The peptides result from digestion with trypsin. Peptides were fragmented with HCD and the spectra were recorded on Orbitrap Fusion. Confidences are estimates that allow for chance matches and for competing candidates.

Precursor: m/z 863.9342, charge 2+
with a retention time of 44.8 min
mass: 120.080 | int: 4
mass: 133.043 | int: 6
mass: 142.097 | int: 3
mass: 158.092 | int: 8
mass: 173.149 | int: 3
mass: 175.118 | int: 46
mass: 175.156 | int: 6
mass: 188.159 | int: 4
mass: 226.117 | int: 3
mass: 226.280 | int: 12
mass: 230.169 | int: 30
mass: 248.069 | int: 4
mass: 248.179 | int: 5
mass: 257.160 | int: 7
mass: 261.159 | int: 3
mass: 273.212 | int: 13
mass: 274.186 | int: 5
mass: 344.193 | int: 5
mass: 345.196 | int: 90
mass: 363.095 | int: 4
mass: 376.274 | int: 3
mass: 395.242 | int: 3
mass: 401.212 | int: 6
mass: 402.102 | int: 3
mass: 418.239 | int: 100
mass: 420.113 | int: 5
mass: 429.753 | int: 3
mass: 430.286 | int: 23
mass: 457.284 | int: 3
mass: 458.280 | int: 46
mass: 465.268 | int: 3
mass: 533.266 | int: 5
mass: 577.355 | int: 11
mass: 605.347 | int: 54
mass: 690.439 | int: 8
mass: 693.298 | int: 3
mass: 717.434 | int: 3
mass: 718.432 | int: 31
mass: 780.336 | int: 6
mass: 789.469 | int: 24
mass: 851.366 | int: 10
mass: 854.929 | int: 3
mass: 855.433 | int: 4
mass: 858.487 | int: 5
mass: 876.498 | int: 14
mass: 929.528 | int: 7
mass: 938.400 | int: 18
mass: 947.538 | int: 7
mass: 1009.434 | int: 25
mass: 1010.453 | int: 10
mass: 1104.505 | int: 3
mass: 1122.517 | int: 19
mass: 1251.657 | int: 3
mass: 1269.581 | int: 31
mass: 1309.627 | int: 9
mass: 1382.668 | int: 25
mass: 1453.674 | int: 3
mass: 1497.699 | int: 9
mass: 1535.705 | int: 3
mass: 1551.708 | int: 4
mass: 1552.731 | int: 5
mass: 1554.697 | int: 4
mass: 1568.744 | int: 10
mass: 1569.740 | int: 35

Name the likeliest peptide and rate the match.
[+229.1629]-DIFLASASC[+57.0215]DGSVR
Assignment confidence: confident

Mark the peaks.
Imm-F 120.080, Imm-C(cam) 133.043, y1-NH3+ 158.092, y1+ 175.118, whole tag 230.169, int(SC[+57.0215]) 248.069, y2-NH3+ 257.160, int(IF) 261.159, y2+ 274.186, y3-NH3+ 344.193, b1+ 345.196, int(SC[+57.0215]D) 363.095, y4-NH3+ 401.212, y4+ 418.239, a2+ 430.286, b2+ 458.280, y5+ 533.266, a3+ 577.355, b3+ 605.347, a4+ 690.439, y6+ 693.298, b4+ 718.432, b5+ 789.469, y8+ 851.366, precursor-H2O++ 854.929, precursor-H2O++ iso1 855.433, b6-H2O+ 858.487, b6+ 876.498, b7-H2O+ 929.528, y9+ 938.400, b7+ 947.538, y10+ 1009.434, y11-H2O+ 1104.505, y11+ 1122.517, y12+ 1269.581, b10+ 1309.627, y13+ 1382.668, b12+ 1453.674

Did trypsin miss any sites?
None were missed.